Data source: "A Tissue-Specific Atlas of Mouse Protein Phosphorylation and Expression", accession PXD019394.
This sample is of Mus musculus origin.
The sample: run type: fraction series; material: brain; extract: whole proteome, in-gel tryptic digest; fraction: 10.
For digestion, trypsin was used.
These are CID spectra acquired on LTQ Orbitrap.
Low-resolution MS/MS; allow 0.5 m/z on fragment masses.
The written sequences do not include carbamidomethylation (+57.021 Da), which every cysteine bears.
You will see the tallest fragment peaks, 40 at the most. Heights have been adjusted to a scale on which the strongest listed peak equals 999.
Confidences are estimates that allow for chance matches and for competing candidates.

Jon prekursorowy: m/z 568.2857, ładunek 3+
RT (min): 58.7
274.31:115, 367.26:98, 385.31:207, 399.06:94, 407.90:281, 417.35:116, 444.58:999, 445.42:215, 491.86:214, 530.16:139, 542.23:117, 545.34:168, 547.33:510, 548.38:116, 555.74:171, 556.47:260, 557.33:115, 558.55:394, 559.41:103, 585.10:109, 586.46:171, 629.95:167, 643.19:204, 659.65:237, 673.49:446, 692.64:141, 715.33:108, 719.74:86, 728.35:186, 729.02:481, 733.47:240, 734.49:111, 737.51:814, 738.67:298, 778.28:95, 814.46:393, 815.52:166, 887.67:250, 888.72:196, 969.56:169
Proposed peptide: LLGTPTEEQWPAMTK via the M+1 peak
Conf.: 55%
Competing matches: LLGTPTEEQ(deam)WPAMTK - 20%
Measured neutral mass: 1701.835 Da (M+1 peak)
Assignments (best match): 274.31 = y5^2+; 367.26 = b4-H2O or y6^2+; 385.31 = b4; 547.33 = y5; 548.38 = y5 iso1; 659.65 = y11^2+; 715.33 = y6-H2O; 733.47 = y6; 734.49 = y6 iso1; 969.56 = b9